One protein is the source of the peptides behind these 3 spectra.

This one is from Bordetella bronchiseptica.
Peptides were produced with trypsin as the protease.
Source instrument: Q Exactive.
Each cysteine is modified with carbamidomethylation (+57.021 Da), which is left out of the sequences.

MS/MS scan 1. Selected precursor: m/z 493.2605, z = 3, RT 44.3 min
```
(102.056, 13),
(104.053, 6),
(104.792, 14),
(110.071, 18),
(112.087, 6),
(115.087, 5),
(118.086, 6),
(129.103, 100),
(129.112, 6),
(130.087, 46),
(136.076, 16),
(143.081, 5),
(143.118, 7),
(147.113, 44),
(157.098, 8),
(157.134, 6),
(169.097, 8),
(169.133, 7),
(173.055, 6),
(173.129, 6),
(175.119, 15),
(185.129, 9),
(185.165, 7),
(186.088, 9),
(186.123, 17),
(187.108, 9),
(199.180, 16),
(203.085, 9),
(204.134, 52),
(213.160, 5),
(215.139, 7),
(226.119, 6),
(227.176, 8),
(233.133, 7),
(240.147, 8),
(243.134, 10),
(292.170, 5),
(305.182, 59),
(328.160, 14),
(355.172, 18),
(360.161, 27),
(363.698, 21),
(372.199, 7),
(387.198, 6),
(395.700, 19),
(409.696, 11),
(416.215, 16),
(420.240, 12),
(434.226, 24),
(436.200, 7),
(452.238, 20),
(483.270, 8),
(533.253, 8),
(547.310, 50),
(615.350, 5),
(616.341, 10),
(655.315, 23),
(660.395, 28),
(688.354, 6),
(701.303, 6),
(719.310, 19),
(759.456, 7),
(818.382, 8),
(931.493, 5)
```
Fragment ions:
ion	m/z
imm E	102.056
imm M	104.053
imm R-NH3	112.087
y1-H2O	129.103
a1	129.112
y1-NH3	130.087
y1	147.113
int(GD)	173.055
int(VI-CO)	185.165
y2-H2O	186.123
y2-NH3	187.108
int(II-CO)	199.180
y2	204.134
int(VI)	213.160
int(IE-CO)	215.139
int(II)	227.176
b2-CH4SO	240.147
int(IE)	243.134
y3	305.182
b3-CH4SO	355.172
b6 2+	360.161
b7 2+	409.696
y4-H2O	416.215
y4	434.226
b4-CH4SO	483.270
y5	547.310
b6-CH4SO	655.315
y6	660.395
b6-H2O	701.303
b6	719.310
y7	759.456
b7	818.382
Candidate: RM[Oxidation]DKGDVIIETGK [confident, 99%]

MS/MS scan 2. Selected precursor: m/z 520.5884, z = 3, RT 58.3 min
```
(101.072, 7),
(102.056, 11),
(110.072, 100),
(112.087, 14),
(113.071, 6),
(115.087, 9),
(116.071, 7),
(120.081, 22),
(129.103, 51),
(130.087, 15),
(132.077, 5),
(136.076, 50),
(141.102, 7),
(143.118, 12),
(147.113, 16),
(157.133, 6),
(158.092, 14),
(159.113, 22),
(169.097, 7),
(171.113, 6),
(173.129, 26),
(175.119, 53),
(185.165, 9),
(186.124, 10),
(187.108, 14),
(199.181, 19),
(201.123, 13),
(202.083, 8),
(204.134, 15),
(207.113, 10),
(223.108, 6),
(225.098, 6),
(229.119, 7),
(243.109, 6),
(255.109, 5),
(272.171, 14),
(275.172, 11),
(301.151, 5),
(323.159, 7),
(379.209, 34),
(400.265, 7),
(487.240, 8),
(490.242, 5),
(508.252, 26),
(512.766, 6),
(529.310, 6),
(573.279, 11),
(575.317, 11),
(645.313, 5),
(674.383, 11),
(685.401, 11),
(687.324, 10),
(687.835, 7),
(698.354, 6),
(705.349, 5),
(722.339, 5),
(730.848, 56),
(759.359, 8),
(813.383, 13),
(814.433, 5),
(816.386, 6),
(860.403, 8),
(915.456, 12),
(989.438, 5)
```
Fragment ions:
ion	m/z
imm E	102.056
imm H	110.072
imm R-NH3	112.087
imm F	120.081
y1-NH3	158.092
a2	159.113
b2-H2O	169.097
int(SI-CO)	173.129
y1	175.119
b2	187.108
int(SI)	201.123
int(ID)	229.119
y5 2+	323.159
y3	379.209
y4-H2O	490.242
y4	508.252
y10 2+	573.279
y5	645.313
y13-NH3 2+	722.339
y13 2+	730.848
y7	759.359
y8	860.403
b9	915.456
y9	989.438
Candidate: VSIDRETGGHEGFR [confident, 99%]

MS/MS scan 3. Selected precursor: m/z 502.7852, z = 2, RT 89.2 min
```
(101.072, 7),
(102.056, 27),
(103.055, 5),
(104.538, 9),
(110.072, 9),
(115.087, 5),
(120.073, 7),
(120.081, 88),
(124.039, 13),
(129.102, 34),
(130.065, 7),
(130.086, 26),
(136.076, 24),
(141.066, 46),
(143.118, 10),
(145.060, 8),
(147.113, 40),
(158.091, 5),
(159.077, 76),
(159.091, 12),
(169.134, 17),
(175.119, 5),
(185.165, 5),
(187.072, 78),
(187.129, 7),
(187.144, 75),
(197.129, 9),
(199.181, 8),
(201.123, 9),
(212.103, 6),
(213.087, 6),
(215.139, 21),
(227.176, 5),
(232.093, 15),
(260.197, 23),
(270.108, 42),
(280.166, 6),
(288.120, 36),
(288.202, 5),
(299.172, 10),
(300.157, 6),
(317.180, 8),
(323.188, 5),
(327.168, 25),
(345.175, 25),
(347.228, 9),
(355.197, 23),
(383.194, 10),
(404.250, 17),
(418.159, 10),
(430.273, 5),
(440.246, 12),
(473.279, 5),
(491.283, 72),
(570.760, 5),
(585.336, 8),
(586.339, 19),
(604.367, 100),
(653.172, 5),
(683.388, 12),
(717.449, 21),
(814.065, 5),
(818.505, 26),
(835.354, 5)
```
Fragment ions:
ion	m/z
imm E	102.056
y1-H2O	129.102
y1-NH3	130.086
int(SG)	145.060
y1	147.113
a2	159.077
b2	187.072
int(TI-CO)	187.144
int(TI-H2O)	197.129
int(II-CO)	199.181
int(IS)	201.123
int(TI)	215.139
int(II)	227.176
int(SGS)	232.093
y2	260.197
b3-H2O	270.108
b3	288.120
int(ISGS)	345.175
y3	347.228
b4-H2O	383.194
y4	404.250
y5-H2O	473.279
y5	491.283
y6	604.367
y7	717.449
y8	818.505
Candidate: GETIISGSIK [confident, 99%]

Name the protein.
Transcription termination/antitermination protein NusA (nusA, A0ABR4RBE2).

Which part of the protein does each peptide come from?
VSIDRETGGHEGFR (47-60), GETIISGSIK (137-146), RMDKGDVIIETGK (147-159).

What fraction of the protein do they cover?
37 of the 492 residues, or 8%.